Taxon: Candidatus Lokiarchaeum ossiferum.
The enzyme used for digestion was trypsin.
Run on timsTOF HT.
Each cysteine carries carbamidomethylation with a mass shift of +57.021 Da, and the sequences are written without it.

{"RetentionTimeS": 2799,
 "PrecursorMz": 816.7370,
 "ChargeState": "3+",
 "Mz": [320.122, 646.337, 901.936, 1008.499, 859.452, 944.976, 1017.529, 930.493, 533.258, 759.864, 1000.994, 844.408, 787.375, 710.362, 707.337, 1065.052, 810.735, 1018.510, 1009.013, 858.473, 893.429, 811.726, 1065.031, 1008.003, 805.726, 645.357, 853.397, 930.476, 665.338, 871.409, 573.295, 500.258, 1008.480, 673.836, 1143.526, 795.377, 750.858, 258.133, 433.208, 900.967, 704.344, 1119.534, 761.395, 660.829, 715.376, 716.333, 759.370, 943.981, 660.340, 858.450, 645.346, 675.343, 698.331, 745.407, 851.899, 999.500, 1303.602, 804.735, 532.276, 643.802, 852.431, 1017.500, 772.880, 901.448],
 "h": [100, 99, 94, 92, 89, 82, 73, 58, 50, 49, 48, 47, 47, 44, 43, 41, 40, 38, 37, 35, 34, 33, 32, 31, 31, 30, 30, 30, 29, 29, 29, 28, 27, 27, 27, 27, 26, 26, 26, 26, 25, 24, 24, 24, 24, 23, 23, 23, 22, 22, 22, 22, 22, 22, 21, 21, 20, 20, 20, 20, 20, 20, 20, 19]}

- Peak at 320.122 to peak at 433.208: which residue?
  The step is 113.086; leucine or isoleucine (L/I) has residue mass 113.084 and matches it.

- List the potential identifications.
  #1 N[Deamidated]GFIQSLKDDPSQSANVLGEAQ[Deamidated]K (prob. 95%)

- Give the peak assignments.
  320.122 = b3 | 433.208 = b4 | 500.258 = y10-H2O^2+ | 533.258 = y5 | 573.295 = y11^2+ | 643.802 = b12-NH3^2+ | 646.337 = y6 | 665.338 = y13^2+ | 707.337 = b13-H2O^2+ | 710.362 = y20^3+ | 716.333 = b13^2+ | 745.407 = y7 | 750.858 = b14-H2O^2+ | 759.864 = b14^2+ | 761.395 = b7 | 795.377 = b15^2+ | 810.735 = parent-H2O^3+ | 844.408 = y16^2+ | 859.452 = y8 | 893.429 = b17-NH3^2+ | 900.967 = y17^2+ | 901.936 = b17^2+ | 930.493 = y9 | 999.500 = y10-H2O | 1008.499 = y19^2+ | 1017.529 = y10 | 1065.031 = y20^2+ | 1119.534 = b10 | 1303.602 = b12